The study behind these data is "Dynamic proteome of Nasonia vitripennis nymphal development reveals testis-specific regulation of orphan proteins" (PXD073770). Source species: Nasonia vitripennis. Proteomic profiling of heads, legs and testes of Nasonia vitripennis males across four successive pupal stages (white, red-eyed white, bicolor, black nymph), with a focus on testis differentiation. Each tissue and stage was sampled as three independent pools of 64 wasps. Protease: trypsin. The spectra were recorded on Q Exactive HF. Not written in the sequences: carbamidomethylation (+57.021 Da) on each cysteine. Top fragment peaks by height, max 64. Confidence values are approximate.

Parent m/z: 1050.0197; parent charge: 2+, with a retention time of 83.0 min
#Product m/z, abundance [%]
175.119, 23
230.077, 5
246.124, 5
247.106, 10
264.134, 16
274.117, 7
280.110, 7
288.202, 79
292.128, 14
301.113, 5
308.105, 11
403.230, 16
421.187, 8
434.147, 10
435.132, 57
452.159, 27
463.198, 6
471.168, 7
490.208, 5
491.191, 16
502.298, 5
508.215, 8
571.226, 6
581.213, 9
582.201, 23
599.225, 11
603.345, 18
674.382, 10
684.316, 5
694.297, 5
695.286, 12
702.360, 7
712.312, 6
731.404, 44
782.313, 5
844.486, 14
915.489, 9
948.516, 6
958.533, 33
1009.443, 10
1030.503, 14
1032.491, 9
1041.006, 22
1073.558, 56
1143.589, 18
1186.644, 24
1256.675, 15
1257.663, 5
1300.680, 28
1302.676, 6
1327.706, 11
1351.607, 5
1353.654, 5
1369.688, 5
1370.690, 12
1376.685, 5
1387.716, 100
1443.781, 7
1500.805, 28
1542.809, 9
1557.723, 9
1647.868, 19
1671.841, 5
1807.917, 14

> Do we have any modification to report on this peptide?
Negative.

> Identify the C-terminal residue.
Arginine, symbol R.

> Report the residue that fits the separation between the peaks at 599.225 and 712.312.
Observed 113.087, residue mass 113.084, matched to leucine or isoleucine (L/I).

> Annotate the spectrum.
y1 = 175.119; int. DN = 230.077; a2 = 264.134; b2-H2O = 274.117; int. CF-CO = 280.110; y2 = 288.202; b2 = 292.128; int. CF = 308.105; y3 = 403.230; int. CFI = 421.187; b3-H2O = 434.147; b3-NH3 = 435.132; b3 = 452.159; int. YCF = 471.168; y4 = 502.298; b4-H2O = 581.213; b4-NH3 = 582.201; b4 = 599.225; y5 = 603.345; y6 = 674.382; a5 = 684.316; b5-H2O = 694.297; b5-NH3 = 695.286; b5 = 712.312; y7 = 731.404; b6-NH3 = 782.313; y8 = 844.486; y9 = 958.533; b8-NH3 = 1009.443; precursor-H2O++ = 1041.006; y10 = 1073.558; y11 = 1186.644; y12 = 1300.680; b11-NH3 = 1351.607; y13-NH3 = 1370.690; y13 = 1387.716; y14 = 1500.805; y15 = 1647.868

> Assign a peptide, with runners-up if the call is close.
1. QYCFISNIDNLGATVDLR, probability 0.99

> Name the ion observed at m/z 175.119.
mz=175.119; ion=y1; description=the last residue (R), charge 1+